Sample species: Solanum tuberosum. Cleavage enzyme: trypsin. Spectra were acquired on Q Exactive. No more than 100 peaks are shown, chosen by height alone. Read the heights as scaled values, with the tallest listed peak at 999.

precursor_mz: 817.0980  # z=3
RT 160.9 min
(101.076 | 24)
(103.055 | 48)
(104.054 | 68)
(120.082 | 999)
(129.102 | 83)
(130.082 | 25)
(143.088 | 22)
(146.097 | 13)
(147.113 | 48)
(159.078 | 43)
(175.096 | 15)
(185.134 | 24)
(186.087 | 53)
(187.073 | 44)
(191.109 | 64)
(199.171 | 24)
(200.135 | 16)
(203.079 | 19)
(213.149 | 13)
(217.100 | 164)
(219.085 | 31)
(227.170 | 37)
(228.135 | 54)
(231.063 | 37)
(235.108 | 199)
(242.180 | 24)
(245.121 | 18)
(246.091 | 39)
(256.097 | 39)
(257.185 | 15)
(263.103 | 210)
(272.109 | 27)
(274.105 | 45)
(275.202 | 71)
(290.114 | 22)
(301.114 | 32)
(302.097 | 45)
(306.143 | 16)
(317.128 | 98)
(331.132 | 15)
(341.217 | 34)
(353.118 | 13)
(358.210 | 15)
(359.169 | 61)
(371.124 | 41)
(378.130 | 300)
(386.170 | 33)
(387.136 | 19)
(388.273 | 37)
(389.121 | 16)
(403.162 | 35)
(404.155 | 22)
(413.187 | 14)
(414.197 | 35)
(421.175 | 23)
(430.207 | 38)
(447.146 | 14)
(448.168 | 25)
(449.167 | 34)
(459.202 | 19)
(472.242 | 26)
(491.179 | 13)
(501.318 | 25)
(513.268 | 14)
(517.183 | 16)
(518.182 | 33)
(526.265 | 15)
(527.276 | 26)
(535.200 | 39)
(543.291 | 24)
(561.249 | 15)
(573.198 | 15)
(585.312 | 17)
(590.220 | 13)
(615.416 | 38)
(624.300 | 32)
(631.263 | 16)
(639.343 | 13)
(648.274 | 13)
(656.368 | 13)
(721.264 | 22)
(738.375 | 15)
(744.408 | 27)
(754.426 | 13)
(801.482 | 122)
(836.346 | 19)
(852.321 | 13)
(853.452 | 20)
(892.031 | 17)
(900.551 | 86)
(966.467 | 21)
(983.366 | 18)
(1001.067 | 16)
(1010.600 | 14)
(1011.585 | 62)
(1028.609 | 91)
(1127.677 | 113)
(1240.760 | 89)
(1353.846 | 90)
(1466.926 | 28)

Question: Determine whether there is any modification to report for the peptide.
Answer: No, nothing to report.

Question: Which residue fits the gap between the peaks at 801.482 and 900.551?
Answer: The spacing of 99.069 matches valine (V), whose residue mass is 99.068.

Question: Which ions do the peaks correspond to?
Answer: 104.054: imm M, 120.082: imm F, 129.102: y1-H2O, 147.113: y1, 159.078: internal AS, 186.087: internal AN, 187.073: internal DA, 228.135: internal VQ, 231.063: internal DD, 235.108: a2, 246.091: internal NM, 263.103: b2, 274.105: internal DAS, 301.114: internal GEN, 302.097: internal DDA, 317.128: internal MAN, 341.217: internal LVQ, 378.130: b3, 414.197: internal QVGE, 421.175: a4, 448.168: internal MANM, 449.167: b4, 615.416: y5, 801.482: y7, 852.321: b8, 892.031: y16 2+, 900.551: y8, 983.366: b9, 1001.067: y18 2+, 1010.600: y9-H2O, 1011.585: y9-NH3, 1028.609: y9, 1127.677: y10, 1240.760: y11, 1353.846: y12, 1466.926: y13

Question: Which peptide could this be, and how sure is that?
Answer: {"FDDASMANMILLVQVGENLLKK": "99%"}

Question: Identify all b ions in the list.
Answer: b2, b3, b4, b8 and b9.

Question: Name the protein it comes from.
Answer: Patatin group P (Q2VBI2), residues 77 to 98; number of other genes with the same peptide: 1.